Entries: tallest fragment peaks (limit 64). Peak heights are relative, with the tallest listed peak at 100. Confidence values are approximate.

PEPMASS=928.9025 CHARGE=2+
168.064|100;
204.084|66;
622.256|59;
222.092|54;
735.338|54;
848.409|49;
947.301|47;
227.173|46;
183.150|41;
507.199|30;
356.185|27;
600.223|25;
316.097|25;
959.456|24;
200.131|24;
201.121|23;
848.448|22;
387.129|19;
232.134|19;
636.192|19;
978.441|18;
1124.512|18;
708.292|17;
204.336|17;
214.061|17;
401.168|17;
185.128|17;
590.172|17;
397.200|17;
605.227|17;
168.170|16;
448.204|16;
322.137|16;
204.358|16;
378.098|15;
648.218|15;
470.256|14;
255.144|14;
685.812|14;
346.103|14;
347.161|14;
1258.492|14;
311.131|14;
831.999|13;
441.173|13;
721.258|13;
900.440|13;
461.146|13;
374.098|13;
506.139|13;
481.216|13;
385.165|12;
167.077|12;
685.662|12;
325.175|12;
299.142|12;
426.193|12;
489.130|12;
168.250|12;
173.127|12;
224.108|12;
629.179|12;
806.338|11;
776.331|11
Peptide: NLQM(ox)DDFELLC(pam)TDGR
Confidence in the match: 90%
Also possible: n/a
Mods: oxidation on M4 and propionamide on C11
Theoretical neutral mass: 1855.8080 Da
Mass error: -9.5 ppm
Bond coverage: 8 of 14
Precursor neutral mass: 1855.790 Da
Matched peaks: y2 (232.134), y3 (347.161), y4 (448.204), y5 (622.256), y6 (735.338), y7 (848.448), y9 (1124.512), b3 (356.185), y5-17 (605.227), y8-18 (959.456), y13-18(2+) (806.338), b5-18 (600.223), a2 (200.131), internal-QM(ox)DD (506.139)

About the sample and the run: Sample species: Gallus gallus. Recorded for this sample: strain: Hy-line Brown; material: serum; heat stress: chronic cyclic 27-35 °C; method: nanoLC-MS/MS Q-TOF positive mode. Peptides were produced with trypsin as the protease.